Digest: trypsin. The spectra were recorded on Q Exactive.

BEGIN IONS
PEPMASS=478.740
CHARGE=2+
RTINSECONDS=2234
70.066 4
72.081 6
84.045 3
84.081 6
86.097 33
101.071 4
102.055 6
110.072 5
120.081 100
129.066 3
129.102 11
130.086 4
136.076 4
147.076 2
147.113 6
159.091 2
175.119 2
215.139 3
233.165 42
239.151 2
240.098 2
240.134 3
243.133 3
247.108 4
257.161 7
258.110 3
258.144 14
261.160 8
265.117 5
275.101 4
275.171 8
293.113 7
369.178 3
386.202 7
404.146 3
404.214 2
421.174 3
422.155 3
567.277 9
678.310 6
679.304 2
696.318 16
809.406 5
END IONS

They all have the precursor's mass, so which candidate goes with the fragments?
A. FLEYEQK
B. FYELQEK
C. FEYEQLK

Best fit: A
b and y ions matched in the spectrum: 7 for A, 3 for B and 2 for C.

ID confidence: secure
Peaks accounted for: {"84.045": "Imm-E-H2O", "84.081": "Imm-K-NH3", "86.097": "Imm-L/I", "101.071": "Imm-Q", "102.055": "Imm-E", "120.081": "Imm-F", "129.102": "y1-H2O", "130.086": "y1-NH3", "136.076": "Imm-Y", "147.113": "y1", "215.139": "internal LE-CO", "233.165": "a2", "240.098": "internal EQ-H2O", "243.133": "internal LE", "257.161": "y2-H2O", "258.110": "internal EQ", "258.144": "y2-NH3", "261.160": "b2", "265.117": "internal EY-CO", "275.101": "internal EY-H2O", "275.171": "y2", "293.113": "internal EY", "386.202": "y3-H2O", "404.146": "internal EYE-H2O", "404.214": "y3", "421.174": "internal YEQ", "422.155": "internal EYE", "567.277": "y4", "678.310": "y5-H2O", "696.318": "y5", "809.406": "y6"}